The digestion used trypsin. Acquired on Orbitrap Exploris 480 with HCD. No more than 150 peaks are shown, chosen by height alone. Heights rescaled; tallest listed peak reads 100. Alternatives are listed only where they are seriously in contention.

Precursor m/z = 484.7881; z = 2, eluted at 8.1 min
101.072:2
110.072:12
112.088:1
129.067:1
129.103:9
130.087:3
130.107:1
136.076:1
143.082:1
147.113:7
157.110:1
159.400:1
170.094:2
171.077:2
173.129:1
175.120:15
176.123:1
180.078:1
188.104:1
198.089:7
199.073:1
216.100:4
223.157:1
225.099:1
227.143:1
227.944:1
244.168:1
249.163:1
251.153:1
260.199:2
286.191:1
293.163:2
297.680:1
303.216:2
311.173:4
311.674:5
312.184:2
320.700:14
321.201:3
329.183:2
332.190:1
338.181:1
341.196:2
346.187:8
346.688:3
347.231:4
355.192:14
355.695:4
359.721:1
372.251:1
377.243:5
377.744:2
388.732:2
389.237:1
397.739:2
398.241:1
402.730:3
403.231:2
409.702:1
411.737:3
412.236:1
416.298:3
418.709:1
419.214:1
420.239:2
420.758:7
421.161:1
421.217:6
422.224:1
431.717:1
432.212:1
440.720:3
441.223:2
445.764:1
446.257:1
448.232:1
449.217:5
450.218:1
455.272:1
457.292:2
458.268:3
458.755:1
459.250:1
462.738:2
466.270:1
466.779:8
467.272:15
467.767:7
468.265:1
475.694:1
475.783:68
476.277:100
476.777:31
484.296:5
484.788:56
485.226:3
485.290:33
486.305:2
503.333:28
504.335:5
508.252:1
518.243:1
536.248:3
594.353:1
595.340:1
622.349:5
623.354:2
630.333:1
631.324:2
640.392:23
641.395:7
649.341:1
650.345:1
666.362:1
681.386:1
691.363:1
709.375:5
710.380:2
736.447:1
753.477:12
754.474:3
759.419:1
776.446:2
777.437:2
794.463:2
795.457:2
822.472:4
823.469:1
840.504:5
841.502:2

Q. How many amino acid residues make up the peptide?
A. Peptide length = 8 residues.

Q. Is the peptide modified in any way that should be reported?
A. Negative.

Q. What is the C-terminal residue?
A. It is arginine (R).

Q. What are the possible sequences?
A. QSLHSLKR
Reliability: confident, 99%

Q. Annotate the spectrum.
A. 101.072: a1 | 110.072: Imm-H | 112.088: Imm-R-NH3 | 157.110: y1-H2O | 175.120: y1 | 176.123: y1 13C | 188.104: a2 | 198.089: b2-H2O | 199.073: b2-NH3 | 216.100: b2 | 223.157: internal-LH-CO | 225.099: internal-HS | 251.153: internal-LH | 286.191: y2-NH3 | 303.216: y2 | 311.173: b3-H2O | 312.184: y5-NH3 2+ | 320.700: y5 2+ | 321.201: y5 2+ 13C | 329.183: b3 | 338.181: internal-SLH | 377.243: y6 2+ | 377.744: y6 2+ 13C | 416.298: y3 | 420.758: y7 2+ | 448.232: b4-H2O | 449.217: b4-NH3 | 450.218: b4-NH3 13C | 475.783: prec-H2O 2+ | 476.277: prec-NH3 2+ | 476.777: prec-NH3 2+ 13C | 484.788: prec 2+ | 485.290: prec 2+ 13C | 503.333: y4 | 504.335: y4 13C | 536.248: b5-NH3 | 640.392: y5 | 641.395: y5 13C | 666.362: b6 | 736.447: y6-NH3 | 753.477: y6 | 754.474: y6 13C | 776.446: b7-H2O | 777.437: b7-NH3 | 794.463: b7 | 840.504: y7 | 841.502: y7 13C